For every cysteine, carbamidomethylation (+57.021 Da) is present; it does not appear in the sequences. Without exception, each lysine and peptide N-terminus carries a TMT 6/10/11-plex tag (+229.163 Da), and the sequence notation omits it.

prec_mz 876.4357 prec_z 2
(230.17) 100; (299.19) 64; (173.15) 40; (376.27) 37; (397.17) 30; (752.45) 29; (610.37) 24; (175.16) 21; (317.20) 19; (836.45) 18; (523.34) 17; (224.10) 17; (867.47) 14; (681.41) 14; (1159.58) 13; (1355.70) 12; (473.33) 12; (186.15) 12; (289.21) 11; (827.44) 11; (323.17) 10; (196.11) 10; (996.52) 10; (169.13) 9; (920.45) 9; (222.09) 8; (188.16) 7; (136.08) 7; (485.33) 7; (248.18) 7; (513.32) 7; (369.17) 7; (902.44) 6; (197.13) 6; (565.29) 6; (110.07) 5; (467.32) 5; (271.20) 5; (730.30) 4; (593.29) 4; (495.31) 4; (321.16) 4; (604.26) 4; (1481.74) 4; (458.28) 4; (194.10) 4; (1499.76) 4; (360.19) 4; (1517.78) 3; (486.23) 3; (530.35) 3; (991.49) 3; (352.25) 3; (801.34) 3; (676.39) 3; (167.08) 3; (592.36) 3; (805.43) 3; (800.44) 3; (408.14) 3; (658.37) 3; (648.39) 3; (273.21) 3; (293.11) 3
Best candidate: S(ph)PVYEDAASFK (very high)
Mass error: -0.9 ppm | Backbone bonds with an ion: 9 of 10 | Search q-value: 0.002 | Organism: Homo sapiens | Cleavage: one end was not made by the enzyme | Order taken from the database: P2-V3
Matched peaks:
(230.17) 100 = intact tag; (299.19) 64 = ?; (173.15) 40 = ?; (376.27) 37 = y1; (397.17) 30 = b1; (752.45) 29 = y5; (610.37) 24 = y3; (175.16) 21 = ?; (317.20) 19 = ?; (836.45) 18 = ?; (523.34) 17 = y2; (224.10) 17 = ?; (867.47) 14 = y6; (681.41) 14 = y4; (1159.58) 13 = y8; (1355.70) 12 = y10; (473.33) 12 = ?; (186.15) 12 = ?; (289.21) 11 = ?; (827.44) 11 = prec-H3PO4++; (323.17) 10 = ?; (196.11) 10 = ?; (996.52) 10 = y7; (169.13) 9 = ?; (920.45) 9 = ?; (222.09) 8 = ?; (188.16) 7 = ?; (136.08) 7 = imm(Y); (485.33) 7 = ?; (248.18) 7 = ?; (513.32) 7 = ?; (369.17) 7 = a1; (902.44) 6 = b6-H3PO4; (197.13) 6 = ?; (565.29) 6 = a3; (110.07) 5 = ?; (467.32) 5 = ?; (271.20) 5 = ?; (730.30) 4 = ?; (593.29) 4 = b3; (495.31) 4 = b3-H3PO4; (321.16) 4 = ?; (604.26) 4 = internal-PVYED; (1481.74) 4 = ?; (458.28) 4 = ?; (194.10) 4 = ?; (1499.76) 4 = ?; (360.19) 4 = internal-PVY; (1517.78) 3 = ?; (486.23) 3 = ?; (530.35) 3 = ?; (991.49) 3 = ?; (352.25) 3 = ?; (801.34) 3 = ?; (676.39) 3 = ?; (167.08) 3 = ?; (592.36) 3 = y3-H2O; (805.43) 3 = ?; (800.44) 3 = ?; (408.14) 3 = internal-YED; (658.37) 3 = b4-H3PO4; (648.39) 3 = ?; (273.21) 3 = ?; (293.11) 3 = ?

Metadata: Species sampled: Homo sapiens. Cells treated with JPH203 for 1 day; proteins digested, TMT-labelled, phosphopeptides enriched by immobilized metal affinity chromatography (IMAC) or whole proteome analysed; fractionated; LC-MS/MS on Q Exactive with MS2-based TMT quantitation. Sample conditions: strain: HuCCT1; material: biliary tract cancer cells; extract: IMAC phosphopeptide enrichment. The digesting enzyme was trypsin. Acquisition was done on Q Exactive.